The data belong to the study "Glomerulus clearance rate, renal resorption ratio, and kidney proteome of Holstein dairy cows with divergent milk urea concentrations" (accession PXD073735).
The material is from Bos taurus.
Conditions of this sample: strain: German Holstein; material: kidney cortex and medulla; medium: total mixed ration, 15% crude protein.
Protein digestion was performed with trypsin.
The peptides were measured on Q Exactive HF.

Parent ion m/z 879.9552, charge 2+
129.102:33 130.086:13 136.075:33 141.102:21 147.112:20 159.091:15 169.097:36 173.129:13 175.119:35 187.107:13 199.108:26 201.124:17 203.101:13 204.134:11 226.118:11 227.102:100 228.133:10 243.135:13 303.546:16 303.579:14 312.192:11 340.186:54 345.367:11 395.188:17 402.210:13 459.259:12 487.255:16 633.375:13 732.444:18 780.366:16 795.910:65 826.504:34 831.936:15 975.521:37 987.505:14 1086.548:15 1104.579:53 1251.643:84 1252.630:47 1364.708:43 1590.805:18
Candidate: PAPEIFENEVMTLLR - 0.99
Theoretical neutral mass: 1757.9022 Da; Precursor mass error: -3.6 ppm; Observed mass: 1757.896 Da
Assignments:
y1+: 175.119
y5+: 633.375
y6+: 732.444
y8+: 975.521
y9+: 1104.579
y10+: 1251.643
y11+: 1364.708
y13+: 1590.805
y13++: 795.910
b2+: 169.097
b4+: 395.188
y9-H2O+: 1086.548
a2+: 141.102
int. PE-CO: 199.108
int. PE: 227.102
int. EI: 243.135
int. PEI: 340.186
int. PEIF: 487.255